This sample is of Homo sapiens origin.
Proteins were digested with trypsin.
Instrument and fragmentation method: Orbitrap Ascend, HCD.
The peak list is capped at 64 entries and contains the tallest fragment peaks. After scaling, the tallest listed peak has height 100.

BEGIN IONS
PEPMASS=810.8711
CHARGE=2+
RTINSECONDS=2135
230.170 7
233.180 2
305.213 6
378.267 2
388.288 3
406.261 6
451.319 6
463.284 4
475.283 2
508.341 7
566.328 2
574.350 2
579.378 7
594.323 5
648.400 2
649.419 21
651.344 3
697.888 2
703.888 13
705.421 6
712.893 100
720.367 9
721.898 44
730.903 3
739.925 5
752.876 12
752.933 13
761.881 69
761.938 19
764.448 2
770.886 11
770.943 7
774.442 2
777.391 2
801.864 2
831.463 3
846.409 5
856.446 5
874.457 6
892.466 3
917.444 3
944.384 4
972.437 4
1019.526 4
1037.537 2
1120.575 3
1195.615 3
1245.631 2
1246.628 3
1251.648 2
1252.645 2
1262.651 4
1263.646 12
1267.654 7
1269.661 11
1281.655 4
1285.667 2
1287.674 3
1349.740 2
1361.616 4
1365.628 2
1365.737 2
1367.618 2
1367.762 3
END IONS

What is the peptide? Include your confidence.
(tmtpro)-TGMGS(ph)GS(ph)AGK(tmtpro)
ID confidence: 0.99
Other possibilities: none found

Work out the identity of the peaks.
* 305.213 = cleaved tag
* 378.267 = a1
* 406.261 = b1
* 451.319 = y1
* 463.284 = b2
* 508.341 = y2
* 566.328 = a3
* 579.378 = y3
* 594.323 = b3
* 648.400 = y4-H3PO4
* 651.344 = b4
* 705.421 = y5-H3PO4
* 720.367 = b5-H3PO4
* 761.881 = precursor-H3PO4²⁺
* 777.391 = b6-H3PO4
* 801.864 = precursor-H2O²⁺
* 944.384 = b7-H3PO4

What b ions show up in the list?
b1, b2, b3 and b4.

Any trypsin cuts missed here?
Missed sites: 0.

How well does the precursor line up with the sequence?
By calculation the m/z is 810.8711, which means an error of 0.0 ppm.

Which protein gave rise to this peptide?
C2 domain-containing protein 5 (C2CD5, Q86YS7), residues 317 to 326.